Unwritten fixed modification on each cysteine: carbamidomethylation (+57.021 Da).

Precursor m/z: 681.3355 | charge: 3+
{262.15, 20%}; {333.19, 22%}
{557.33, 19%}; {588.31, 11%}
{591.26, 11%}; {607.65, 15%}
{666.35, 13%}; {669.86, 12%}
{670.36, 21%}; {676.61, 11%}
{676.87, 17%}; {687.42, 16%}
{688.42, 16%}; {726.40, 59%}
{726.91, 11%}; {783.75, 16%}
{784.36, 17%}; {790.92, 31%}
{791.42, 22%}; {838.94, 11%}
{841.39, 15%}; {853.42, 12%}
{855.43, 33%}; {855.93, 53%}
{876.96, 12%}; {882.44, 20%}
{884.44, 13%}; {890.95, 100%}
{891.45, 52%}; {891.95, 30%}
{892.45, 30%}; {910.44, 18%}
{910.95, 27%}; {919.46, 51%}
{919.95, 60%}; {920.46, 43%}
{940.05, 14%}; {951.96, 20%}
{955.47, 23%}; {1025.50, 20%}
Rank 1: VVHDGFEGLAKGQIEEAGW [high, 99%]
Modifications: none | Formula: C92H136N24O29 | Precursor error: -2.9 ppm | Matched intensity: 41% | Bond coverage: 9 of 18 | Protein: ATP-dependent 6-phosphofructokinase, muscle type (PFKM, P08237) | Residues: 435-453 | Organism: Homo sapiens | Observed mass: 2040.985 Da | Order taken from the database: V1-E7, L9-A10, K11-Q13
Assignments:
| m/z | ion |
|---|---|
| 262.15 | y2 |
| 333.19 | y3 |
| 591.26 | y5 |
| 669.86 | b13(2+) |
| 726.40 | b14(2+) |
| 784.36 | b7 |
| 790.92 | b15(2+) |
| 841.39 | b8 |
| 855.43 | b16(2+) |
| 890.95 | b17(2+) |
| 910.44 | b18-H2O(2+) |
| 919.95 | b18(2+) |
| 1025.50 | b10 |

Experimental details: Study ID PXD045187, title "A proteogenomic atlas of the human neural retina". Sample from Homo sapiens. Sample conditions: material: neural retina; clinical group: healthy (no visual impairment). Proteolysis: chymotrypsin. Instrument used: timsTOF Pro 2. Low-resolution MS/MS; allow 0.5 m/z on fragment masses.